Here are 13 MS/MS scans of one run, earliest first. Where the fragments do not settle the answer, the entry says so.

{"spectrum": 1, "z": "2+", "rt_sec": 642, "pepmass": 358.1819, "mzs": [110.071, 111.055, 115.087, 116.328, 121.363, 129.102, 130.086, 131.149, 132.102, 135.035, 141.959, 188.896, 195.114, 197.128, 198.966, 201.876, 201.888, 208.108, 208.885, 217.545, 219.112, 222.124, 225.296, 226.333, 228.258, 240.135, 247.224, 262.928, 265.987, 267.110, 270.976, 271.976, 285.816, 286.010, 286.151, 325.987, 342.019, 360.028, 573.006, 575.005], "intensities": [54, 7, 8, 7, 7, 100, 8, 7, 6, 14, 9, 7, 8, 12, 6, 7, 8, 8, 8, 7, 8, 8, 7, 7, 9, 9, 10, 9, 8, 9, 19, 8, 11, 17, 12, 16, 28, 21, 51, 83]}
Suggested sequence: no reliable match

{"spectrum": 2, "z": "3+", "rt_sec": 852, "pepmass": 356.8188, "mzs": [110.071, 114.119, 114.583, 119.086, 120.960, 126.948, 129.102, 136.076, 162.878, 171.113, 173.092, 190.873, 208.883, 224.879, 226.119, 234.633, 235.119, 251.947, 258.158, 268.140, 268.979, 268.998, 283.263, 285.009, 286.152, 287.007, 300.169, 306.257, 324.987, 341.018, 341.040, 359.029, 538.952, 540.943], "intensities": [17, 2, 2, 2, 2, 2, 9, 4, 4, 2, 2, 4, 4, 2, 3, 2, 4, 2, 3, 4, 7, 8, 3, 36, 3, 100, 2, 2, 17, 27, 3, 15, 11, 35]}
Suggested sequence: none found

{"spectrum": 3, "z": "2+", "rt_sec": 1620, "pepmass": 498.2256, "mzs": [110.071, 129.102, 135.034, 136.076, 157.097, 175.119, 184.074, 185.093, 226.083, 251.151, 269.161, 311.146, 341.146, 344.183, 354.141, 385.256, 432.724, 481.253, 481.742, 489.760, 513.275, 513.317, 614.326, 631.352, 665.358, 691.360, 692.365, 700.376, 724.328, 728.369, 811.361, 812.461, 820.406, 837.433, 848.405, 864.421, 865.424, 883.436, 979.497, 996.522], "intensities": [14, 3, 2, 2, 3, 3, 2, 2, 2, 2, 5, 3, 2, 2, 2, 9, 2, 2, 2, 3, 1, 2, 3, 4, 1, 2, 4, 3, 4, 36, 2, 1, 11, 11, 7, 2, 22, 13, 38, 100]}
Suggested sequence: none found

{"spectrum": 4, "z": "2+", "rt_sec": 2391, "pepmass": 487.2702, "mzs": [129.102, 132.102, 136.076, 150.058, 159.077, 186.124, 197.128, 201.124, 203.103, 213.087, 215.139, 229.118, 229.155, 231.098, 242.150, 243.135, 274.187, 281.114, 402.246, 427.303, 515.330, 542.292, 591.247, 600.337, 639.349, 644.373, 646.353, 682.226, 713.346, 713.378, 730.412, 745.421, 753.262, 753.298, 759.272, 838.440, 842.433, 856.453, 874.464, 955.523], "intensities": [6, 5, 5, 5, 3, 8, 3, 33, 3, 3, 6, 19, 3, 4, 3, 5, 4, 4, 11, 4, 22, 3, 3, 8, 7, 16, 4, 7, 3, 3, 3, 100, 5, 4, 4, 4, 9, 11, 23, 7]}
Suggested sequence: VETEIQRV (0.99)
Precursor error: +1.9 ppm
Explained intensity: 70%
Bond coverage: 7 of 7
Protein: Angiomotin (AMOT, Q4VCS5)
Residues: 465-472
Protein's organism: Homo sapiens
Peak labels:
  745.421 y6
  201.124 a2
  874.464 y7
  515.330 y4
  229.118 b2
  644.373 y5
  402.246 y3
  856.453 b7
  215.139 internal-EI-CO
  243.135 internal-EI
  274.187 y2
  838.440 b7-H2O
  231.098 internal-ET
  242.150 internal-IQ
  203.103 internal-ET-CO
  213.087 internal-ET-H2O

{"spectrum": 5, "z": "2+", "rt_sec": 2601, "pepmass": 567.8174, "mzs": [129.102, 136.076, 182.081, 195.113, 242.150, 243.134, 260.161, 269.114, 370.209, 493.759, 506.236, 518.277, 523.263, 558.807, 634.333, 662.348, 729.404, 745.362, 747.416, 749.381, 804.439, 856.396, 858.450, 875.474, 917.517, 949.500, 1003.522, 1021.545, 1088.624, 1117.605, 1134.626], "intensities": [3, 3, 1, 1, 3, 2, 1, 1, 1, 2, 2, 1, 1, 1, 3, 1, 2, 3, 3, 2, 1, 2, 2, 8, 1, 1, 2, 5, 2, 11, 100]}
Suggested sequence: REYGKLQQL (0.95)
Precursor error: +0.8 ppm
Explained intensity: 77%
Bond coverage: 4 of 8
Protein: Bridging integrator 3 (BIN3, Q9NQY0)
Residues: 26-34
Protein's organism: Homo sapiens
Peak labels:
  1134.626 prec
  875.474 b7
  242.150 y2-H2O
  634.333 b5
  747.416 b6
  136.076 Imm-Y
  858.450 b7-NH3
  243.134 y2-NH3
  493.759 b8-NH3^2
  506.236 b4
  729.404 b6-H2O
  370.209 y3-H2O
  558.807 prec-H2O^2
  260.161 y2

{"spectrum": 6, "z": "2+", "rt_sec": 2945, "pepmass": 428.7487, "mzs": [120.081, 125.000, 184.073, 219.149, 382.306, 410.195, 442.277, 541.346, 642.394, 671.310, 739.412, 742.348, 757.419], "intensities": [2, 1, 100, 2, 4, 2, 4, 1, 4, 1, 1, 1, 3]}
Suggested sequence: VDTVGPRL (0.90)
Precursor error: +1.7 ppm
Explained intensity: 10%
Bond coverage: 4 of 7
Protein: Carboxypeptidase Q (CPQ, Q9Y646)
Residues: 71-78
Protein's organism: Homo sapiens
Peak labels:
  442.277 y4
  642.394 y6
  757.419 y7
  541.346 y5
  739.412 y7-H2O

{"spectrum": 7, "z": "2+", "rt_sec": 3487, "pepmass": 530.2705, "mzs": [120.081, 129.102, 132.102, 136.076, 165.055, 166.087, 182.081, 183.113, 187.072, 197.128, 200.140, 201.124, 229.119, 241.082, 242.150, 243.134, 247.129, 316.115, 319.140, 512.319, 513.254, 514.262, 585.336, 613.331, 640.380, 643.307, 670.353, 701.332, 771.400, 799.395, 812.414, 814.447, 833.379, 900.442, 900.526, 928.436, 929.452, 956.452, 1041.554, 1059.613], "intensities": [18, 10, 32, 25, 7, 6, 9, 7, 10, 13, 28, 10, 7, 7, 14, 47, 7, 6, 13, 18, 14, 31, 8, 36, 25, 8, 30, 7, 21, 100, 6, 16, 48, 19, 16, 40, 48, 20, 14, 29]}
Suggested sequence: ENLKQGEEL (0.45); alternatively DAVEVREEL (0.10)
More than one sequence is compatible with the scan.
Peak labels, assuming the first:
  799.395 b7
  243.134 y2-H2O
  928.436 b8
  613.331 b5
  132.102 y1
  670.353 b6
  771.400 a7
  900.442 a8
  585.336 a5
  316.115 internal-GEE

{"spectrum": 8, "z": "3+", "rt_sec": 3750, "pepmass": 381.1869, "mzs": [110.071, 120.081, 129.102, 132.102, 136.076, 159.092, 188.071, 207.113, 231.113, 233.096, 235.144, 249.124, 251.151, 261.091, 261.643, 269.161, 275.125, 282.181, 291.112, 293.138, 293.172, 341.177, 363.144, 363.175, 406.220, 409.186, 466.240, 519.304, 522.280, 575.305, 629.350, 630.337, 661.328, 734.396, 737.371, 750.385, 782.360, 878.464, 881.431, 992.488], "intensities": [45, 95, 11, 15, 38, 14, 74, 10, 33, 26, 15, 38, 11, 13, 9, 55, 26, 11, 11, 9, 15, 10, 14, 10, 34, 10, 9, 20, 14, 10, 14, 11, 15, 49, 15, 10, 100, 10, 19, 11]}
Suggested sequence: MEFSQIHHL (0.99)
Precursor error: +0.2 ppm
Explained intensity: 41%
Bond coverage: 6 of 8
Protein: Zinc finger protein 710 (ZNF710, Q8N1W2)
Residues: 470-478
Protein's organism: Homo sapiens
Peak labels:
  120.081 Imm-F
  269.161 y2
  734.396 y6
  110.071 Imm-H
  406.220 y3
  233.096 a2
  519.304 y4
  132.102 y1
  261.091 b2
  992.488 y8-H2O
  630.337 y5-NH3
  251.151 y2-H2O
  466.240 internal-SQIH

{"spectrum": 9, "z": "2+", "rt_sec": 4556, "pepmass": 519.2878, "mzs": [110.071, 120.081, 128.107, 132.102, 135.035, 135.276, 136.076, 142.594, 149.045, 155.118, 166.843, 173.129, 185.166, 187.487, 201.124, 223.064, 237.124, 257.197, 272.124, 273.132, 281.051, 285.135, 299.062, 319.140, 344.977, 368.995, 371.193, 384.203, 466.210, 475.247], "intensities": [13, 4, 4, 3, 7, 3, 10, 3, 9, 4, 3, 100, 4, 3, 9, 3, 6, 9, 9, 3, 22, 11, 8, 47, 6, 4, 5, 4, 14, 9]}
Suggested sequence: no peptide assigned

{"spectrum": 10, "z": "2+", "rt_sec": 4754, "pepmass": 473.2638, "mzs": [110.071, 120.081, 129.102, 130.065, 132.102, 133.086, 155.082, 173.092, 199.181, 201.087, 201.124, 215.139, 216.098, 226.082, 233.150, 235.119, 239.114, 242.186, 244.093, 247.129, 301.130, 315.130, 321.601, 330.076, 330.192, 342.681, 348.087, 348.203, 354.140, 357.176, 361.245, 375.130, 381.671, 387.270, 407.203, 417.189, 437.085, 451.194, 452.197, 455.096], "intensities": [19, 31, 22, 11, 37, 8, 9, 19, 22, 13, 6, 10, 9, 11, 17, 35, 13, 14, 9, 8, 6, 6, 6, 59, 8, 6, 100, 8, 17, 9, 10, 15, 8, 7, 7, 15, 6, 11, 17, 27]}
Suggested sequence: none found

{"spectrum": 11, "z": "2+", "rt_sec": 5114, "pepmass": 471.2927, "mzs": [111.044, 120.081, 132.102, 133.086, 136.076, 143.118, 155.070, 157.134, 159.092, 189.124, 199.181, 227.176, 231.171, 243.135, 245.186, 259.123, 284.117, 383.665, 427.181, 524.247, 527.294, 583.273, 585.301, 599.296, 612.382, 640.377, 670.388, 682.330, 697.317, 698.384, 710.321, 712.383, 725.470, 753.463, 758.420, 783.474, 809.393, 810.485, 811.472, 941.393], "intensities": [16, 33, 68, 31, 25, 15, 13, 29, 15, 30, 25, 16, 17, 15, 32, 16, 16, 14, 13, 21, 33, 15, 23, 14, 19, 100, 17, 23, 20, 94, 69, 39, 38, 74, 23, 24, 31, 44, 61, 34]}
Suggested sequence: unassigned

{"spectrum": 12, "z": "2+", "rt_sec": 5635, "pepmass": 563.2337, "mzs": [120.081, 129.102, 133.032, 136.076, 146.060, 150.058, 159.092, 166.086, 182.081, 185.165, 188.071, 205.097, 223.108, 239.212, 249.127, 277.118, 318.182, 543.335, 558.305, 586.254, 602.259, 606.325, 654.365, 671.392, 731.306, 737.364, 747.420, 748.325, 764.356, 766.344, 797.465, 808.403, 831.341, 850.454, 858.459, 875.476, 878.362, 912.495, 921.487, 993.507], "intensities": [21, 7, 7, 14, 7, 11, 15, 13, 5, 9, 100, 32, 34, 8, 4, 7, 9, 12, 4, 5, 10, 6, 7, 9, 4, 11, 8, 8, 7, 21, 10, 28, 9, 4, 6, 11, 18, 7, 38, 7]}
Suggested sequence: unassigned
Seems to contain ions of: SYQKVMALW [z=2] - y1 205.097, y2 318.182, b5 606.325, b6 737.364, y6 747.420, b7 808.403, y7 875.476, b8 921.487

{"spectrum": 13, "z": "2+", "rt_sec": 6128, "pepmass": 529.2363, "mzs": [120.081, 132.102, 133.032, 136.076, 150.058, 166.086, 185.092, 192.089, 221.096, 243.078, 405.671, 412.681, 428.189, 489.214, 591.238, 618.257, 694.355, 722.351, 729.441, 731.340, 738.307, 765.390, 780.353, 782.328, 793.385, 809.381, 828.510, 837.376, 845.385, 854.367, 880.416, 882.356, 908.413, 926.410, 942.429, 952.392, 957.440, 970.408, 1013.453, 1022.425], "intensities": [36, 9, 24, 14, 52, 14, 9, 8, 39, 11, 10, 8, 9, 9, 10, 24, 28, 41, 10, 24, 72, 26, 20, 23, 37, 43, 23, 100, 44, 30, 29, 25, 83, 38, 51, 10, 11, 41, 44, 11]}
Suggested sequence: NYSFIPDAM (0.50)
Peak labels:
  837.376 b7
  908.413 b8
  150.058 y1
  809.381 a7
  722.351 b6
  221.096 y2
  120.081 Imm-F
  880.416 a8
  694.355 a6
  780.353 y7
  136.076 Imm-Y

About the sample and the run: Species sampled: Homo sapiens. Conditions of this sample: material: primary tumor tissue (large intestine); clinical group: colorectal adenocarcinoma; extract: HLA class I peptides (W6/32 immunoprecipitation). Data were acquired on peptides that had not been treated with a protease. These spectra were measured on Orbitrap Ascend.